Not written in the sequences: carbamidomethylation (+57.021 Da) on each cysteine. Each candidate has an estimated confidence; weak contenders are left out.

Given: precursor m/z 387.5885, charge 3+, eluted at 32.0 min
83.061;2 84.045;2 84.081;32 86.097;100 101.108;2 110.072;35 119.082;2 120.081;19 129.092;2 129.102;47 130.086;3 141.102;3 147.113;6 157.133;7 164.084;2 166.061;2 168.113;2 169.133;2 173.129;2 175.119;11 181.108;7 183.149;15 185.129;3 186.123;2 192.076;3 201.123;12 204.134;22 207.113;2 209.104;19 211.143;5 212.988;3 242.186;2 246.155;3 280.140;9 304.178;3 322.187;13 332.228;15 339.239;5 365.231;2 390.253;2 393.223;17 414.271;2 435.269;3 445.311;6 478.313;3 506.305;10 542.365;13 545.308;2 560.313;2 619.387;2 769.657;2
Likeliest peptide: IAHAILPIKGK
Match probability: 50%
Competing matches: IAHALLPIKGK - 50%
Mass alone cannot separate the I and L versions.
Precursor neutral mass: 1159.744 Da
Interpreted peaks, taking the likeliest candidate: 84.08 imm K-NH3, 86.10 imm L/I, 101.11 imm K, 110.07 imm H, 129.10 y1-H2O, 130.09 y1-NH3, 147.11 y1, 157.13 a2, 181.11 int(AH-CO), 183.15 int(LP-CO), 185.13 b2, 186.12 y2-H2O, 204.13 y2, 209.10 int(AH), 211.14 int(LP), 242.19 int(IK), 280.14 int(AHA), 304.18 b3-H2O, 322.19 b3, 332.23 y3, 339.24 int(PIK), 365.23 a4, 393.22 b4, 435.27 int(HAIL), 445.31 y4, 478.31 a5, 506.31 b5, 542.37 y5, 619.39 b6

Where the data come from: Sample from Microbacterium sp. LEw-1055. The sample: strain: Viu22. Enzyme used for proteolysis: trypsin. The mass spectrometer was Q Exactive HF.